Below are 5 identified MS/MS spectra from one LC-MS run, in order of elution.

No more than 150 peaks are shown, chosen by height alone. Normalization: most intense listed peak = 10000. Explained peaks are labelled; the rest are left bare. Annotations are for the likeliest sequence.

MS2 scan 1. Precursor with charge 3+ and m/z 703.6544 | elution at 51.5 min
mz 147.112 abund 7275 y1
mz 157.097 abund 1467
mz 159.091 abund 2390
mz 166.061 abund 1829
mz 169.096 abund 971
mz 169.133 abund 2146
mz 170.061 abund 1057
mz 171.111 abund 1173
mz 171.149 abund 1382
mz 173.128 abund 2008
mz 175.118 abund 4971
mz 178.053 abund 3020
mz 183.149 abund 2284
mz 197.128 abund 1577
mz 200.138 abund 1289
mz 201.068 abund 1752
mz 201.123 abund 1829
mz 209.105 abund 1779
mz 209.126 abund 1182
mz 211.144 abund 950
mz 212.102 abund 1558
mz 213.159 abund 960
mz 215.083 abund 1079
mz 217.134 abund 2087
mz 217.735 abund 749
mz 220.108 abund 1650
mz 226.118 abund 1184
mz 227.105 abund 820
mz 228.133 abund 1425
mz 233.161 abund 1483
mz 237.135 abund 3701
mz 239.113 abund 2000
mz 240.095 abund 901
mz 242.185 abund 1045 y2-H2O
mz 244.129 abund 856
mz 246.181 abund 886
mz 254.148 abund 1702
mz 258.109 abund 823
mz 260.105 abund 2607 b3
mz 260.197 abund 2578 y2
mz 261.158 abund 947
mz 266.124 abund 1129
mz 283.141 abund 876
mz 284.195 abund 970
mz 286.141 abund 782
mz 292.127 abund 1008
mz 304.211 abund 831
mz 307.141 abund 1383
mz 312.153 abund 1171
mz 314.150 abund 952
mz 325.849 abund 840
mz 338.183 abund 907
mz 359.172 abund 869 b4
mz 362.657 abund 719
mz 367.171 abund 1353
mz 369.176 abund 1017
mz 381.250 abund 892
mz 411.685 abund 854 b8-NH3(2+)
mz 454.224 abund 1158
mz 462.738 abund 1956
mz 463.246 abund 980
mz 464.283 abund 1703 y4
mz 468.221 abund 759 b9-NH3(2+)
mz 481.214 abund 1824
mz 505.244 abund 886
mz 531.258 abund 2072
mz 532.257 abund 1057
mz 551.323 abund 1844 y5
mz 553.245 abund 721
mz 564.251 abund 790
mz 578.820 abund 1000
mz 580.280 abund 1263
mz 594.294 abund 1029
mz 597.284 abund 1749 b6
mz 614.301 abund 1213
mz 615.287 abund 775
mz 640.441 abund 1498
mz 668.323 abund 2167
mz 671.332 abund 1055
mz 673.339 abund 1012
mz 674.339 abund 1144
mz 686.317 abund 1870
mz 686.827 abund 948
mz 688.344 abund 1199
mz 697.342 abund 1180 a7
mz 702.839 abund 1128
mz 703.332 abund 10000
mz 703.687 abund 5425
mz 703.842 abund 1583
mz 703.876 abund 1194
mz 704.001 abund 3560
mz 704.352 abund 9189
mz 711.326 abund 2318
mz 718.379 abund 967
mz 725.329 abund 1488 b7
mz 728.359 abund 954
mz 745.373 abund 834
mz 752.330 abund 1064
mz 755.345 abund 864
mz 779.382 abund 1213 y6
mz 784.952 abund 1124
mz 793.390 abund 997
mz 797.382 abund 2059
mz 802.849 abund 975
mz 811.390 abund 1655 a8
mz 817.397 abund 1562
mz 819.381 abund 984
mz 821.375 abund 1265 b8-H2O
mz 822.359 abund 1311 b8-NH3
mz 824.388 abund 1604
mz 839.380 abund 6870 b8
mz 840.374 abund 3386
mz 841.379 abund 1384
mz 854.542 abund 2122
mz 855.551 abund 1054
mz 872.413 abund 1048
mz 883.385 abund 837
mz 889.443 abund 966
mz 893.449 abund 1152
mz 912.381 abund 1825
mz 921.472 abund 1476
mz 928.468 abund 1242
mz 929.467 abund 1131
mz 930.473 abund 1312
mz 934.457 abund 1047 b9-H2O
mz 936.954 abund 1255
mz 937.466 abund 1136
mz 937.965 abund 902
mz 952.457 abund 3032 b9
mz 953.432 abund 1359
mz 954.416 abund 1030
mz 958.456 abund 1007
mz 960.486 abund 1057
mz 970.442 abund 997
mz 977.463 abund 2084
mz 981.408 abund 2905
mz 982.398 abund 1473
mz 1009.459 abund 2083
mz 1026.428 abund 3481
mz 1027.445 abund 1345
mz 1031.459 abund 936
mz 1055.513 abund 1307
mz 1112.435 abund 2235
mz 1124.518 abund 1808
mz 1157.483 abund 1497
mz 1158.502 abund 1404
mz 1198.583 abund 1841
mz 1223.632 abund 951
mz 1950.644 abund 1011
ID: GAMVTHQNIM(ox)NDC(nem)SGFIK selected as M+2
Est. probability: 98%
Next best: none found
Intensity explained: 16%; Backbone bonds with an ion: 11 of 17; Organism: Rattus norvegicus; Observed mass: 2107.941 Da (M+2 peak)

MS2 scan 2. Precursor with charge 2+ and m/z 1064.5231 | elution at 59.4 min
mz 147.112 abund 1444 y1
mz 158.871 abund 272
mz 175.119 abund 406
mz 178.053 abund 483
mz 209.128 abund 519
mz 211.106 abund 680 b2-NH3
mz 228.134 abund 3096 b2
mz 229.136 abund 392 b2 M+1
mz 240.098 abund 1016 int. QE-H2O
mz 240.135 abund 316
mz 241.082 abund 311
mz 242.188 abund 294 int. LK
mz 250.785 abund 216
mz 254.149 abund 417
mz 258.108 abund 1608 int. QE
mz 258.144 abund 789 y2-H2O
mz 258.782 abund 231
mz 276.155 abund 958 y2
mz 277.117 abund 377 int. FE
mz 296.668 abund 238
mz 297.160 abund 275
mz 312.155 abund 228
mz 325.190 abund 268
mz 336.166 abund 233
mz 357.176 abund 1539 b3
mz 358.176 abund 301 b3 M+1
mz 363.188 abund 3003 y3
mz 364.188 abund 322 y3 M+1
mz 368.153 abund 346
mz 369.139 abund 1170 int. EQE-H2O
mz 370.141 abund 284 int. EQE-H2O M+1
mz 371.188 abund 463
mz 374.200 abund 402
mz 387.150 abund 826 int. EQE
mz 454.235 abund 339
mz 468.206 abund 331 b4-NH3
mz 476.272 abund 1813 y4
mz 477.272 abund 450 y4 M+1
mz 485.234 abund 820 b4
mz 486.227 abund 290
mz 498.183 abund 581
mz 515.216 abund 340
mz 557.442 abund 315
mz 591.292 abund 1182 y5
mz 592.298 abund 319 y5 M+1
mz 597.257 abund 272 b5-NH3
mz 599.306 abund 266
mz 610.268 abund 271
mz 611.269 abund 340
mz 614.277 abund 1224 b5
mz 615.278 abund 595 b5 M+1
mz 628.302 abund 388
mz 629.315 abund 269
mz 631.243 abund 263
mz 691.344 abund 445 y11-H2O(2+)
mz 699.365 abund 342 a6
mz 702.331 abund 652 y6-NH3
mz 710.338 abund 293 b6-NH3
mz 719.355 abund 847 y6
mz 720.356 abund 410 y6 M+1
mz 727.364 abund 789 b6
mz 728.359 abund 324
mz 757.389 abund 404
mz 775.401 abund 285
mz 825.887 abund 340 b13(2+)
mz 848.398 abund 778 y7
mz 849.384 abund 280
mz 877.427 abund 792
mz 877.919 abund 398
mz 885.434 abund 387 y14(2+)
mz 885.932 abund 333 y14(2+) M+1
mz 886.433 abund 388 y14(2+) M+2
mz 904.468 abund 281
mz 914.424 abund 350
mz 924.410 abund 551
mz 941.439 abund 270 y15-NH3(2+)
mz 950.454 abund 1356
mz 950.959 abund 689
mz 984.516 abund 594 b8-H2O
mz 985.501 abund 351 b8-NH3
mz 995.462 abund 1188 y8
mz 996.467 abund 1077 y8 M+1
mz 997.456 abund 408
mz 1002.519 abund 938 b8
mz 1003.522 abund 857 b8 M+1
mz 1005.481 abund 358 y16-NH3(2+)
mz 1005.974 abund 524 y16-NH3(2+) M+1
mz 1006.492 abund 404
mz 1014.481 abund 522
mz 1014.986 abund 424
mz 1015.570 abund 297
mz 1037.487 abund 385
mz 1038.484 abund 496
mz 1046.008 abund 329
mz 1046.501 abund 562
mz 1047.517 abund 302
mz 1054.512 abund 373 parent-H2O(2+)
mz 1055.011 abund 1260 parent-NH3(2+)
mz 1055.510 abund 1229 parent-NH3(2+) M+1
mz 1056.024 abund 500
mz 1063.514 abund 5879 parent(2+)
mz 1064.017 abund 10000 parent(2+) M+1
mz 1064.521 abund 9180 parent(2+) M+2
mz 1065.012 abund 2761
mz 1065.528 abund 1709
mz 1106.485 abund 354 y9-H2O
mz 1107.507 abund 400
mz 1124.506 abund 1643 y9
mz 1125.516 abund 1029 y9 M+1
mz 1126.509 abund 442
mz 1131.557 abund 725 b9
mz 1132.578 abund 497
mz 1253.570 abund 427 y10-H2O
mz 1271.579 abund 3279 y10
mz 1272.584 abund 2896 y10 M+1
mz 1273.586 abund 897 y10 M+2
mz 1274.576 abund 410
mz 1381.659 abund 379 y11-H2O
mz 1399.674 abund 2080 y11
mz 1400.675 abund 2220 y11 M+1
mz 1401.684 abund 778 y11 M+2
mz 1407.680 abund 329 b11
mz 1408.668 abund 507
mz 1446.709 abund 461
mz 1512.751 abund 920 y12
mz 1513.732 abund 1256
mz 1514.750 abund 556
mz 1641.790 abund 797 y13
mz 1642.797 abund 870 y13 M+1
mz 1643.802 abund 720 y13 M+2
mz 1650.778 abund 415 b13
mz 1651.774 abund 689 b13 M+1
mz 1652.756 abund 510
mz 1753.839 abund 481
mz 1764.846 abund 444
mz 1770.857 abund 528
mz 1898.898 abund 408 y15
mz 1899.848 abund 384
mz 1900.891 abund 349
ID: VQEQELKFEFEQDLSEK selected as M+2
Est. probability: 99%
Next best: none found
Intensity explained: 74%; Backbone bonds with an ion: 15 of 16; Organism: Rattus norvegicus; Observed mass: 2127.032 Da (M+2 peak)

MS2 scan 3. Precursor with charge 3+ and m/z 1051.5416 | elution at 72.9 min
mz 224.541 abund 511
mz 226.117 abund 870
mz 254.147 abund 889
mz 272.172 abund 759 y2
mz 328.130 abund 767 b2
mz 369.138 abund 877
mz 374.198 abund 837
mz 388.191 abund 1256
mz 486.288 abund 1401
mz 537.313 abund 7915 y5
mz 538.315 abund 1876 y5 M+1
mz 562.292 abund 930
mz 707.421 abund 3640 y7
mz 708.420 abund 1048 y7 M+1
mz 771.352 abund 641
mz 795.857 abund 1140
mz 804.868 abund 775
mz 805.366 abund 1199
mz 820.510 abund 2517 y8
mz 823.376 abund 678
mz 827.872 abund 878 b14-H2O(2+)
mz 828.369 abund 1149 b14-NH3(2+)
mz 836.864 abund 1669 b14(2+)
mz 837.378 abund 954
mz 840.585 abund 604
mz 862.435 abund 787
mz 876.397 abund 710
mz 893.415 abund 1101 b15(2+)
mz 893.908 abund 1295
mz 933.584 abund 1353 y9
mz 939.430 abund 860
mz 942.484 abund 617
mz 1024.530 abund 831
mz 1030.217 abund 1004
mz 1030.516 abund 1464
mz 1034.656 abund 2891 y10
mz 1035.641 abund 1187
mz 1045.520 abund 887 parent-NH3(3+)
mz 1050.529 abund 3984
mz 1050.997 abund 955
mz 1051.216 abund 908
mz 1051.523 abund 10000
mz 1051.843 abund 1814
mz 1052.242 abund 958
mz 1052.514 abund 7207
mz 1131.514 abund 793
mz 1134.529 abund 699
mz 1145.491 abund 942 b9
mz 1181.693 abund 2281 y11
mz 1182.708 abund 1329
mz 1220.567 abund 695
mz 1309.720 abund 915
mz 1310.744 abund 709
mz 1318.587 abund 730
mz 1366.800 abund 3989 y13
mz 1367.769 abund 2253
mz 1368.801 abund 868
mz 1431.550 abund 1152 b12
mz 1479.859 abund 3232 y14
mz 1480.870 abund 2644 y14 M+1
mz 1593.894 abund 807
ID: VC(nem)QGEREM(ox)AGDNKLLGQFTLIGIPPAPR selected as M+1
Est. probability: 90%
Next best: none found
Intensity explained: 42%; Backbone bonds with an ion: 12 of 27; Organism: Rattus norvegicus; Observed mass: 3151.603 Da (M+1 peak)

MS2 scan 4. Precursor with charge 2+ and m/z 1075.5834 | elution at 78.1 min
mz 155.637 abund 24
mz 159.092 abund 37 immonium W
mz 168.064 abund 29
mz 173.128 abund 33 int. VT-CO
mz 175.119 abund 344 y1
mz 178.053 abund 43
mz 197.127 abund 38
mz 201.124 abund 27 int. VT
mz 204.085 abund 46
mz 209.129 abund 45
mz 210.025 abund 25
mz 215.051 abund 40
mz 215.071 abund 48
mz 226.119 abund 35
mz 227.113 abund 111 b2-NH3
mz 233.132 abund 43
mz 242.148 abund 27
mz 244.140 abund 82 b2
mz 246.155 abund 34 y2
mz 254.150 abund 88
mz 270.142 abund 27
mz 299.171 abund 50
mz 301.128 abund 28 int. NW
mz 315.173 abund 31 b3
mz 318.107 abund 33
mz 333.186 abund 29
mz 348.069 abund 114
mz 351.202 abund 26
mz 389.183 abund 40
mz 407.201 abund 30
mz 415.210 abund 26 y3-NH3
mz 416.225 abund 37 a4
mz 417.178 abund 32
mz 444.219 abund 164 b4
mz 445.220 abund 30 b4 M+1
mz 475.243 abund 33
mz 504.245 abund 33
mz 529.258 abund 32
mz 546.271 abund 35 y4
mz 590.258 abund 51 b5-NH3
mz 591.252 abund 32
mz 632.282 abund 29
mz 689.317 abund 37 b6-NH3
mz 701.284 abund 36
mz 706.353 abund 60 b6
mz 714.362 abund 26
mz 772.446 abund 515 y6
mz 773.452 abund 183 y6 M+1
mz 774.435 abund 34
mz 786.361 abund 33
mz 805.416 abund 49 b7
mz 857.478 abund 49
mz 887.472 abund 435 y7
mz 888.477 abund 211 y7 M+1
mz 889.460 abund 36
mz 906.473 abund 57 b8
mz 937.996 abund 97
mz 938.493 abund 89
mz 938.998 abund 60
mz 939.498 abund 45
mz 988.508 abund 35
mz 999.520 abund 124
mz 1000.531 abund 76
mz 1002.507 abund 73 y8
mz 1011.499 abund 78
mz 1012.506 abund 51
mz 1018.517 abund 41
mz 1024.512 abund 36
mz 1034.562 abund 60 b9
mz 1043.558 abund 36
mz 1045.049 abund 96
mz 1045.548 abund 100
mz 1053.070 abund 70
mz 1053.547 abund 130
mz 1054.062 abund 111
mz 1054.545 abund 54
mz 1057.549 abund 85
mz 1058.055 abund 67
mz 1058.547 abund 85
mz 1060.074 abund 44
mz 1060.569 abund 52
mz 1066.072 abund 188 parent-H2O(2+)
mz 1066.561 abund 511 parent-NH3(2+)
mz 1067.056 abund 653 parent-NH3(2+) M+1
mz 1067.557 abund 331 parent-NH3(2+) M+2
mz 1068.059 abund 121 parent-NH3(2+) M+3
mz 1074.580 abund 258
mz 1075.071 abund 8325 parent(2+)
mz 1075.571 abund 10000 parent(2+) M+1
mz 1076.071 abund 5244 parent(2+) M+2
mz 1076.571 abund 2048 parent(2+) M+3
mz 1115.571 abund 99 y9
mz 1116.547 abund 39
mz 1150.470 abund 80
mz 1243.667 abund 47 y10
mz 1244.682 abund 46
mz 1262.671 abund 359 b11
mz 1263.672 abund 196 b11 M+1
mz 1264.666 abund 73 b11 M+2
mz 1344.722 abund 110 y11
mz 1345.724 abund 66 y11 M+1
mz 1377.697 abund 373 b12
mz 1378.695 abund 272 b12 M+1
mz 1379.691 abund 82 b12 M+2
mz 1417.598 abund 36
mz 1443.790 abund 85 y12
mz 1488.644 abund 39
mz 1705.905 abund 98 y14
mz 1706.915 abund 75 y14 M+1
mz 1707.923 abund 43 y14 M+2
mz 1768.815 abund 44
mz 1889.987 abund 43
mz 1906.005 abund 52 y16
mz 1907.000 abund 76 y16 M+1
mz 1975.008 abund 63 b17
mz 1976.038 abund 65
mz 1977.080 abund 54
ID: SRAEYVVTKLDDLINWAR selected as M+1
Est. probability: 99%
Next best: none found
Intensity explained: 90%; Backbone bonds with an ion: 13 of 17; Organism: Rattus norvegicus; Observed mass: 2149.152 Da (M+1 peak)

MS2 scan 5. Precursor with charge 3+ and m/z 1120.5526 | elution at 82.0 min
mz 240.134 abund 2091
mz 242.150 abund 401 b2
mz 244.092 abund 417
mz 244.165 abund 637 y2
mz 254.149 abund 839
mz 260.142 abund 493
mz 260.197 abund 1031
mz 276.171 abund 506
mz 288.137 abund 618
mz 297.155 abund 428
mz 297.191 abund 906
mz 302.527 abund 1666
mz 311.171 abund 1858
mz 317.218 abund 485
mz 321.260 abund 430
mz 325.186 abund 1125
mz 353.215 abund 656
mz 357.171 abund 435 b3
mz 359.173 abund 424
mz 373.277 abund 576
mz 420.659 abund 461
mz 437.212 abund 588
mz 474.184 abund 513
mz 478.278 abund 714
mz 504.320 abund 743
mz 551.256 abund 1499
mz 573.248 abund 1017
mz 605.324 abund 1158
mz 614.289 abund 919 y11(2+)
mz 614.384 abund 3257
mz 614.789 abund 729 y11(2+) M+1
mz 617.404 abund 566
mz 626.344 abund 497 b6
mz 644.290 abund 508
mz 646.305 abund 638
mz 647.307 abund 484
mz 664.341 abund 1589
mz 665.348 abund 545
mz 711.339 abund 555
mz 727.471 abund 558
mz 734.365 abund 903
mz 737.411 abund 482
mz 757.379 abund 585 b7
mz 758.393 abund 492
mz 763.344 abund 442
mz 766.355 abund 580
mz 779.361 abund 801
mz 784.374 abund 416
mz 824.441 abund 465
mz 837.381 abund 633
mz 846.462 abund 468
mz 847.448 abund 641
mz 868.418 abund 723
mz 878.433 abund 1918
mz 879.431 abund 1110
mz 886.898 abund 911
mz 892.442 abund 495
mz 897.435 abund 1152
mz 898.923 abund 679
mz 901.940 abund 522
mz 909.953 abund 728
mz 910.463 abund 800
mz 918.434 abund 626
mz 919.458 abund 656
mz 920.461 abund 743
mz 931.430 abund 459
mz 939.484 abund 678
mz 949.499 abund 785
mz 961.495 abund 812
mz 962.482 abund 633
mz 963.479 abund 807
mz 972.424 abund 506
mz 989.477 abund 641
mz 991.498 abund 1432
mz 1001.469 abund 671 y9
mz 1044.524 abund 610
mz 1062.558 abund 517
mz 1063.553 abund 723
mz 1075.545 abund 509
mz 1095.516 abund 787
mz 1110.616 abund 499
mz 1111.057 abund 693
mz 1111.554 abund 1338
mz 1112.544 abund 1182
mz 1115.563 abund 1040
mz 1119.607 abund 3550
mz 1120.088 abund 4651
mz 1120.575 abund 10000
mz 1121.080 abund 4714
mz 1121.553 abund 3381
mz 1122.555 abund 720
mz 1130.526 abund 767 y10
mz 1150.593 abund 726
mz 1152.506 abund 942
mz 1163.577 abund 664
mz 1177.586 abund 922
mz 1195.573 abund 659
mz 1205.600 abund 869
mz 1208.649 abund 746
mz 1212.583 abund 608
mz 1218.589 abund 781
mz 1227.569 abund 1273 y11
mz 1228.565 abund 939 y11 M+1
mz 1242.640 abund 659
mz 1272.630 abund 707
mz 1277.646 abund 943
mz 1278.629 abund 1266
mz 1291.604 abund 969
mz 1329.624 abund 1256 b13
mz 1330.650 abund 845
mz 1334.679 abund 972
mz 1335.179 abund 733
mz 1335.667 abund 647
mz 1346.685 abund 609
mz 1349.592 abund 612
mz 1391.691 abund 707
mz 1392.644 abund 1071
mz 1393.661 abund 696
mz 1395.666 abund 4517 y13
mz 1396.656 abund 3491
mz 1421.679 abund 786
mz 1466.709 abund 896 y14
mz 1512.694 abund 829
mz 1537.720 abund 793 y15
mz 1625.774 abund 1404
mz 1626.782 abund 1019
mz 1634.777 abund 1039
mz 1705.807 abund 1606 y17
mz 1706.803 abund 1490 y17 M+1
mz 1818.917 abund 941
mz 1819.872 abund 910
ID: IQDVGLMPMGGMVPGAVPAAAPAPEAAEEEDLPK selected as M+1
Est. probability: 90%
Next best: none found
Intensity explained: 14%; Backbone bonds with an ion: 13 of 33; Organism: Rattus norvegicus; Observed mass: 3358.636 Da (M+1 peak)

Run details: The specimen is from Rattus norvegicus. Sample conditions: material: cardiac mitochondria; treatment: ex vivo ischemia-reperfusion; medium: hyperglycemic Krebs-Henseleit buffer. Proteins were subjected to digestion with trypsin. The peptides were measured on Q Exactive HF.